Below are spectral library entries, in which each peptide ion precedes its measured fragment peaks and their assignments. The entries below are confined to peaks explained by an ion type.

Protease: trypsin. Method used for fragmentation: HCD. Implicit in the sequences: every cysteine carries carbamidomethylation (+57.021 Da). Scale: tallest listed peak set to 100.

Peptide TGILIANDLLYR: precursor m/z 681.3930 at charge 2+
159.08 [9.59] <b2>; 175.12 [12.83] <y1>; 199.18 [16.44] <internal IL-28>; 201.12 [12.08] <internal DL-28>; 227.18 [8.69] <internal IL>; 229.12 [6.26] <internal DL>
272.16 [58.54] <b3>; 284.20 [2.58] <internal GIL>; 301.11 [2.56] <internal AND>; 338.18 [3.56] <y2>; 357.25 [6.31] <a4>; 367.23 [3.27] <b4-18>
385.24 [20.21] <b4>; 414.20 [2.95] <internal IAND>; 451.27 [2.57] <y3>; 564.35 [22.67] <y4>; 679.38 [5.69] <y5>; 793.42 [27.88] <y6>
847.43 [3.30] <y7-17>; 864.45 [100.00] <y7>; 977.54 [66.70] <y8>; 1090.63 [46.17] <y9>
Confidence: probable, 90%
Close rivals: TGILIANDILYR [unlikely, 10%]

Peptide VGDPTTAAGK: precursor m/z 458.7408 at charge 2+
147.11 [9.22] <y1>; 157.10 [26.79] <b2>; 199.11 [4.20] <internal PT>; 204.13 [18.85] <y2>; 258.14 [11.12] <y3-17>; 272.12 [28.16] <b3>
275.17 [15.98] <y3>; 323.18 [42.03] <y7^2>; 346.21 [16.43] <y4>; 371.19 [9.64] <internal PTTA>; 442.23 [7.94] <internal PTTAA>; 447.26 [25.90] <y5>
548.30 [32.41] <y6>; 627.35 [7.94] <y7-18>; 645.36 [100.00] <y7>; 760.38 [19.17] <y8>; 817.40 [64.88] <y9>
Confidence: confident, 99%

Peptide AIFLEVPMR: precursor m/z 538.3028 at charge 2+
157.13 [71.48] <a2>; 175.12 [14.38] <y1>; 185.13 [38.84] <b2>; 201.11 [1.59] <internal PM-28>; 229.10 [2.79] <internal PM>; 233.16 [44.97] <internal IF-28>
243.13 [4.70] <y4-17^2>; 261.16 [17.71] <internal IF>; 289.13 [1.88] <y2-17>; 306.16 [1.26] <y2>; 326.17 [2.51] <internal EVP>; 332.20 [18.16] <b3>
386.19 [27.95] <y3-17>; 390.20 [11.21] <internal FLE>; 403.21 [40.45] <y3>; 502.28 [57.23] <y4>; 613.31 [7.42] <y5-18>; 631.32 [100.00] <y5>
744.41 [60.01] <y6>; 891.48 [99.51] <y7>
Confidence: confident, 99%